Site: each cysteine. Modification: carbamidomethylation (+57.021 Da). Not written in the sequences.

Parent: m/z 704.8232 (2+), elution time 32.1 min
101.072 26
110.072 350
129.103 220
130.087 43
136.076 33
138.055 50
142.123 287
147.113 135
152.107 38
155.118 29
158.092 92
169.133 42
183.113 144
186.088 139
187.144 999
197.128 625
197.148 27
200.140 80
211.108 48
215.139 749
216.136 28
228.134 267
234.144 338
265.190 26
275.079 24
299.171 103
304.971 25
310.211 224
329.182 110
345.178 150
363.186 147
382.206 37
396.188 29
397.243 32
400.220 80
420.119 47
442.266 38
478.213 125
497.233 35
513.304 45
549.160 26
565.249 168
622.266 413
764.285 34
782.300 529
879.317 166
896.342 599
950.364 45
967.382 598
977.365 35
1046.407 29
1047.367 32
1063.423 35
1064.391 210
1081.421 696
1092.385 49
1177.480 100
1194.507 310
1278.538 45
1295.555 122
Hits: {"ITLNANCGSDESK": "99%"}
Molecular formula: C55H93N17O24S
Monoisotopic mass: 1407.6300 Da
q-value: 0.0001
Source protein: KY-like immunoglobulin-like domain-containing protein (DPMN_098605, A0A9D4LCH7)
Taxon: Dreissena polymorpha
Measured neutral mass: 1407.632 Da
Stretches of unproven order: none
Peak identities:
129.10 → y1-H2O
130.09 → y1-NH3
147.11 → y1
158.09 → internal NA-CO
186.09 → internal NA
187.14 → a2
197.13 → b2-H2O
200.14 → internal LN-CO
215.14 → b2
216.14 → y2-H2O
228.13 → internal LN
234.14 → y2
275.08 → internal NC
299.17 → internal LNA
310.21 → b3-H2O
329.18 → internal TLN
345.18 → y3-H2O
363.19 → y3
400.22 → internal TLNA
420.12 → internal CGSD
442.27 → b4
478.21 → y4
513.30 → b5
565.25 → y5
622.27 → y6
764.29 → y7-H2O
782.30 → y7
879.32 → y8-NH3
896.34 → y8
950.36 → y9-NH3
967.38 → y9
1063.42 → y10-H2O
1064.39 → y10-NH3
1081.42 → y10
1177.48 → y11-NH3
1194.51 → y11
1278.54 → y12-NH3
1295.56 → y12

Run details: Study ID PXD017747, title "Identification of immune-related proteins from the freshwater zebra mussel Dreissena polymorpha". Sample species: Dreissena polymorpha. The digest was prepared with trypsin. Run on Q Exactive HF.